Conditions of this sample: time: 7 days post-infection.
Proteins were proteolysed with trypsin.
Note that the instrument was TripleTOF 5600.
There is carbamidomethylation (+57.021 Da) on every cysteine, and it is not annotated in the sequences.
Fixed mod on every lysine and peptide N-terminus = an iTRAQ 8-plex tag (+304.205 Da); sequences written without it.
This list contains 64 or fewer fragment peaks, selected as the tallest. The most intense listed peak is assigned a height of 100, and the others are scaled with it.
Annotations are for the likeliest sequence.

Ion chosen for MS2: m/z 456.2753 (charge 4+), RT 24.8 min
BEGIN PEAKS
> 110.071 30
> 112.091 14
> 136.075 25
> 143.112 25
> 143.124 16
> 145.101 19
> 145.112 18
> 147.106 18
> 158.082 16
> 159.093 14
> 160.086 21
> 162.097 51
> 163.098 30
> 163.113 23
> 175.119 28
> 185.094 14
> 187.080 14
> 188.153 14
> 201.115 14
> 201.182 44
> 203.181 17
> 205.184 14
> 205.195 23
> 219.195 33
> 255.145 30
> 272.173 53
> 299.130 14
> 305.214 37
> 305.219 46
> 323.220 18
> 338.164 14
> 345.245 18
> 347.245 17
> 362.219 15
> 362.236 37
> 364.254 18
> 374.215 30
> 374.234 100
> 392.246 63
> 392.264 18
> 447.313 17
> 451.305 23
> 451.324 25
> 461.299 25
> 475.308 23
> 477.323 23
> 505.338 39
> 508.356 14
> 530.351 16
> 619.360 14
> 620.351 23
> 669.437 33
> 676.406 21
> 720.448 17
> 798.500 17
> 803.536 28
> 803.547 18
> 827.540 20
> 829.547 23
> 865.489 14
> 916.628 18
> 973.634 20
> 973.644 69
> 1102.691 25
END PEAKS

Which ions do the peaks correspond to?
mz,ion
175.119,y1
255.145,y2-NH3
272.173,y2
305.214,tag ion
364.254,a1
392.246,b1
803.536,y4
916.628,y5
973.644,y6
1102.691,y7

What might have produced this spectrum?
SLNTEGIVKPR
Est. probability: 0.99